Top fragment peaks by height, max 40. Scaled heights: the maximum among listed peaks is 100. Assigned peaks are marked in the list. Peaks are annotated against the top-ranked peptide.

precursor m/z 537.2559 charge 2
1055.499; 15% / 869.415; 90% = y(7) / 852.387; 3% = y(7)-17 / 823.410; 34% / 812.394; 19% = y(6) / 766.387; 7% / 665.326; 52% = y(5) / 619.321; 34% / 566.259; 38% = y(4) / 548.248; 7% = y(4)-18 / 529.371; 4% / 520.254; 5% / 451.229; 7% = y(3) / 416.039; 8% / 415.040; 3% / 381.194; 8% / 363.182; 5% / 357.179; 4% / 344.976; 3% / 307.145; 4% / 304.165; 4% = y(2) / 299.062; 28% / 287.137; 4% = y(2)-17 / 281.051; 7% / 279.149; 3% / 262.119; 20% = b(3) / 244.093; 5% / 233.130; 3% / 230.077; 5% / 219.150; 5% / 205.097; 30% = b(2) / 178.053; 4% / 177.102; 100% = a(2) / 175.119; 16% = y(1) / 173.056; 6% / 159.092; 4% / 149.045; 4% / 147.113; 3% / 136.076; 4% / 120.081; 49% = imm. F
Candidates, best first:
  GFGFVS(fo)FER (fairly high)
Modified residues: formylation on S6 | Elemental formula: C51H68N12O14 | Observed mass: 1072.497 Da

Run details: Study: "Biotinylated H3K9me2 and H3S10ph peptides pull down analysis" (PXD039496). Source organism: Mus musculus. Sample details: strain: EGFP-SSC cell line; material: spermatogonial stem cell lysate; treatment: H3K9me2 peptide bait; time: 48 h differentiation co-culture; extract: biotin-streptavidin peptide pull-down, on-bead digest. The peptides come from proteins digested with trypsin. Spectra were acquired on Orbitrap Fusion Lumos. Fragment m/z values are singly charged equivalents where a charge could be assigned, and as recorded otherwise.